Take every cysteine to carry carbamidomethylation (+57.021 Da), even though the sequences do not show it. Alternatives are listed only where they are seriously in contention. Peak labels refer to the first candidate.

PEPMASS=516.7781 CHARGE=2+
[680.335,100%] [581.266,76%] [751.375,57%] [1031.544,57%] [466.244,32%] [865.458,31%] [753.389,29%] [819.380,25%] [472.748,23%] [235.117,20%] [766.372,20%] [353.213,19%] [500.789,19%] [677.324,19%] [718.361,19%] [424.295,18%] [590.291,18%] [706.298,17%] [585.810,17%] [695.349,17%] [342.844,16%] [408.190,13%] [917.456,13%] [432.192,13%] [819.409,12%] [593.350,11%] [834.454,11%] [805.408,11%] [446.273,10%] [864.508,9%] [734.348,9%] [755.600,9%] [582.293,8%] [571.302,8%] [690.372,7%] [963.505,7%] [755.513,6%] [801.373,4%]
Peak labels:
mz,ion
466.244,y3 +YQR
581.266,y4 +D
680.335,y5 +V
751.375,y6 +A
353.213,b4
734.348,y6-NH3
472.748,y8-NH3²⁺
Putative peptide: APLAVDYQR
Reliability: 99%
Explained intensity: 39% | Cleavages seen: 4 of 8 | Source protein: tRNA pseudouridine synthase A (truA, Q576T1) | Position in protein: 122-130 | Residues the ladder does not order: A1-L3, Y7-R9

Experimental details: Origin (species): Brucella abortus. Conditions of this sample: material: cell lysate; extract: Strep-tag affinity pull-down of MpcA (MagStrep XT beads). Digestion was done with trypsin. Instrument used: timsTOF Pro.